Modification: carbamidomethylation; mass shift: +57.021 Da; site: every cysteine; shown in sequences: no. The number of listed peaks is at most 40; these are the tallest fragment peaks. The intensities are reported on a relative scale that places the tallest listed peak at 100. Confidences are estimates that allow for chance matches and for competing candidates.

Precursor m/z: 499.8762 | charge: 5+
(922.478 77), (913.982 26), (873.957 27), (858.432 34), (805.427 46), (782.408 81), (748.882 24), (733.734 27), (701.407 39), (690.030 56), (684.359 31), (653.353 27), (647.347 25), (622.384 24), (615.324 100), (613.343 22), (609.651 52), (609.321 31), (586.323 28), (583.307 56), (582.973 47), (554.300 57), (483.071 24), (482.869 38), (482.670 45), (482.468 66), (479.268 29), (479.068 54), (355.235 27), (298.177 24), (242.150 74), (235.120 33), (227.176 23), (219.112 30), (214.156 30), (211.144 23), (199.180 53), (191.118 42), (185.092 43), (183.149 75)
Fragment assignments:
* 185.09 = b2
* 298.18 = b3
* 355.24 = int LLQ
* 482.47 = y20^5
* 482.67 = y20^5 M+1
* 482.87 = y20^5 M+2
* 483.07 = y20^5 M+3
* 582.97 = y14^3
* 583.31 = y14^3 M+1
* 615.32 = y15^3
* 684.36 = y11^2
* 748.88 = y12^2
* 805.43 = y13^2
* 873.96 = y14^2
* 922.48 = y15^2
First choice: SPLLQLPHIEEDNLRRVSNHK
Assignment confidence: 0.90
Modified residues: none
Chemical formula: C108H179N35O33
Calculated mass: 2494.3405 Da
Precursor error: +1.7 ppm
Species: Homo sapiens
Precursor neutral mass: 2494.345 Da
Order not shown by the fragments: L4-L6, E11-K21

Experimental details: Sample: Homo sapiens. Sample details: strain: U2OS; treatment: hydroxyurea; time: 2 h; extract: His10-SUMO-2 conjugate purification (denaturing). Proteolysis was carried out with trypsin. Fragmentation used: HCD.